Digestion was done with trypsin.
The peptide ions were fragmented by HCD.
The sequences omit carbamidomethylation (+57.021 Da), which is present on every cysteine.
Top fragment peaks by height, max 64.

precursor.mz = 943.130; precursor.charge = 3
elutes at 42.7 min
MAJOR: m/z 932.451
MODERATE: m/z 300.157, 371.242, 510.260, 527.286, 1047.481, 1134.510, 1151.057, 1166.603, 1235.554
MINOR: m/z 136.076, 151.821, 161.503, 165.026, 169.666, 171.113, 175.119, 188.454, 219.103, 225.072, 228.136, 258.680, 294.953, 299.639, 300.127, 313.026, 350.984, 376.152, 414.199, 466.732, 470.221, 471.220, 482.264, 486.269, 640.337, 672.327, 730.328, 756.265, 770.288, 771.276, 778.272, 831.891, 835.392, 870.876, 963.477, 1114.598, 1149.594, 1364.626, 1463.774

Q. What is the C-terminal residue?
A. Arginine, symbol R.

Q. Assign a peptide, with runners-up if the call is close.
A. IGELNPEDKVAPTVETSDPYADDPVR (prob. 98%)

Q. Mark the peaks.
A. 932.451 (y8) | 371.242 (y3) | 1166.603 (b11) | 300.157 (b3) | 527.286 (b5) | 1235.554 (y11) | 510.260 (b5-NH3) | 1134.510 (y10) | 1047.481 (y9) | 1151.057 (y21^2) | 466.732 (y8^2) | 414.199 (int. GELN) | 1463.774 (b14) | 376.152 (int. DPY) | 1149.594 (b11-NH3) | 486.269 (y4) | 672.327 (y6) | 835.392 (y7) | 228.136 (int. LN) | 175.119 (y1) | 136.076 (immonium Y) | 171.113 (b2)

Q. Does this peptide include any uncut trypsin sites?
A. 1 altogether: after K9.